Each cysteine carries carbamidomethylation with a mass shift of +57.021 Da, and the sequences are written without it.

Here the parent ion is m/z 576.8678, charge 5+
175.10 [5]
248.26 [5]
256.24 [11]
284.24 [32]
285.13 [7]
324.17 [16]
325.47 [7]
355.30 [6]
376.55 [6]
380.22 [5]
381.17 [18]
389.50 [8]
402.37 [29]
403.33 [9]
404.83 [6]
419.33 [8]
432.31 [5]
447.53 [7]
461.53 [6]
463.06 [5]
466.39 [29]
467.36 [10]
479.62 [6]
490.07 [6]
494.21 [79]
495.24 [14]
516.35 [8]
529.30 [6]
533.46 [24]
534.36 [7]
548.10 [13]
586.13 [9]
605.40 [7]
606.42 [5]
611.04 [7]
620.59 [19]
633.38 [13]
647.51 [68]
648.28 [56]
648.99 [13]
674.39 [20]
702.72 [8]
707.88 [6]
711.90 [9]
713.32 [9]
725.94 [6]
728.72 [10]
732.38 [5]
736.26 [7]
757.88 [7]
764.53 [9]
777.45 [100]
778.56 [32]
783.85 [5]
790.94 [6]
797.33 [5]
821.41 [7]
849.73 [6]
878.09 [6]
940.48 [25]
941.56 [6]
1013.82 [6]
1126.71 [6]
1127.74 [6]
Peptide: YCGIPGEYWLGNDKISQLTNMGPTK + a potassium ion in place of a proton (+37.956 Da) (site open), 90%
Marked peaks: 248.26 y2, 324.17 b2, 381.17 b3, 402.37 y4, 403.33 y4 13C, 466.39 a4, 494.21 b4, 495.24 b4 13C, 516.35 y5-NH3, 533.46 y5, 534.36 y5 13C, 548.10 y15^3+, 647.51 y6, 648.99 b11^2+, 777.45 b7, 778.56 b7 13C, 821.41 y15^2+, 878.09 y16^2+, 940.48 b8, 941.56 b8 13C, 1126.71 b9

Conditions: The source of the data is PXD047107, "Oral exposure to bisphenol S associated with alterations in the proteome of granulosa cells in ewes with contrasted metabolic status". The sample is from Ovis aries. Conditions of this sample: strain: Ile-de-France; material: granulosa cells from preovulatory follicles; fraction: gel band 2. Peptides were generated by digestion with trypsin. MS used: LTQ Orbitrap Velos. Low-resolution MS/MS; allow 0.5 m/z on fragment masses.